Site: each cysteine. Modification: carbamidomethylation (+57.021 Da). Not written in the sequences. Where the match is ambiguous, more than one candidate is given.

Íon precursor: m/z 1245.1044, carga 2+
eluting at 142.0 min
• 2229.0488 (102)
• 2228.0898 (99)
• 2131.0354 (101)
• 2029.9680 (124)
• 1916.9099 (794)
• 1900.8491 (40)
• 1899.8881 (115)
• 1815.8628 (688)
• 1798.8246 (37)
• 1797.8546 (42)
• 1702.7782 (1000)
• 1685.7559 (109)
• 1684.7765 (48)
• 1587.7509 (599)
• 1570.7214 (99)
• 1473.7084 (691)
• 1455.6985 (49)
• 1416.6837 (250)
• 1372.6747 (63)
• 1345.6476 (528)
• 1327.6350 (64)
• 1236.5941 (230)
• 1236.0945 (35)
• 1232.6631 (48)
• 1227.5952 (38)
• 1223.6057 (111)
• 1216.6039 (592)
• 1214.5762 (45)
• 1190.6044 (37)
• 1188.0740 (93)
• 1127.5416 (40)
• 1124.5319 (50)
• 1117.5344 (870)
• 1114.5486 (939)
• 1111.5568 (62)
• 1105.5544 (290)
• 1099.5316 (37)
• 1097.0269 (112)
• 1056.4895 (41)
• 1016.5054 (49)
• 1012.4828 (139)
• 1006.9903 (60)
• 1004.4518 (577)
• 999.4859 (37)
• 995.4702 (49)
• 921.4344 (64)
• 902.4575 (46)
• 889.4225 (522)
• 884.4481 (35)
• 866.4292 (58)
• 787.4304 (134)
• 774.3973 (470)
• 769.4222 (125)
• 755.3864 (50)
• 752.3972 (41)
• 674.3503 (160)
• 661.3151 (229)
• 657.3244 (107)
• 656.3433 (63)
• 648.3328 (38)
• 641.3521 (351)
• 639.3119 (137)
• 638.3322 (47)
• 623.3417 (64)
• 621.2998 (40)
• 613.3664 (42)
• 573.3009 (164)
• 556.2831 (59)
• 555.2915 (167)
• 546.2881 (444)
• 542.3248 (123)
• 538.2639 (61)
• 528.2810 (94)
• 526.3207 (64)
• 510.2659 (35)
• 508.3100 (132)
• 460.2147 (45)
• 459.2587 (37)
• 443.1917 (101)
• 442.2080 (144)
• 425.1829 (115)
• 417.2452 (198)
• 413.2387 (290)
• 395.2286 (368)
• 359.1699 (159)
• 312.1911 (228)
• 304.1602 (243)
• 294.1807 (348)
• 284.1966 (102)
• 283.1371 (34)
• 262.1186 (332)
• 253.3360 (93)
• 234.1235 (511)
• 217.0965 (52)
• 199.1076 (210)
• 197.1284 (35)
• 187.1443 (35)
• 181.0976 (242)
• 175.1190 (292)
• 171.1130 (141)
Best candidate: NFPTLTLDNGAEVLDDLDEIER, probability 99%
Calculated mass: 2488.1969 Da
Share of listed intensity explained: 86%
Bonds covered: 21 of 21
Taxon: Nematostella vectensis
What each peak is: int. PT-CO 171.1130, y1 175.1190, int. PT-H2O 181.0976, int. PT 199.1076, a2 234.1235, b2 262.1186, int. PTL-H2O 294.1807, y2 304.1602, int. PTL 312.1911, b3 359.1699, int. PTLT 413.2387, y3 417.2452, b4-H2O 442.2080, b4-NH3 443.1917, int. FPTL 459.2587, b4 460.2147, int. PTLTL 526.3207, y4-H2O 528.2810, y4 546.2881, b5-H2O 555.2915, b5 573.3009, int. PTLTLD 641.3521, b6-H2O 656.3433, b6-NH3 657.3244, y5 661.3151, b6 674.3503, b7-H2O 769.4222, y6 774.3973, b7 787.4304, b8-H2O 884.4481, y7 889.4225, b8 902.4575, b9-NH3 999.4859, y8 1004.4518, y18-NH3++ 1006.9903, b9 1016.5054, b10-NH3 1056.4895, y9-H2O 1099.5316, y20-H2O++ 1105.5544, y20++ 1114.5486, y9 1117.5344, b11-NH3 1127.5416, y21++ 1188.0740, y10 1216.6039, parent-H2O++ 1236.0945, parent-NH3++ 1236.5941, y11-H2O 1327.6350, y11 1345.6476, b13 1372.6747, y12 1416.6837, y13-H2O 1455.6985, y13 1473.7084, y14-NH3 1570.7214, y14 1587.7509, y15-H2O 1684.7765, y15-NH3 1685.7559, y15 1702.7782, y16-H2O 1797.8546, y16-NH3 1798.8246, y16 1815.8628, y17-NH3 1899.8881, y17 1916.9099, y18 2029.9680, y19 2131.0354, y20 2228.0898

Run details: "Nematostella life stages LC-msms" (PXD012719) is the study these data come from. Species sampled: Nematostella vectensis. The peptides come from proteins digested with trypsin. Acquisition: HCD on Q Exactive.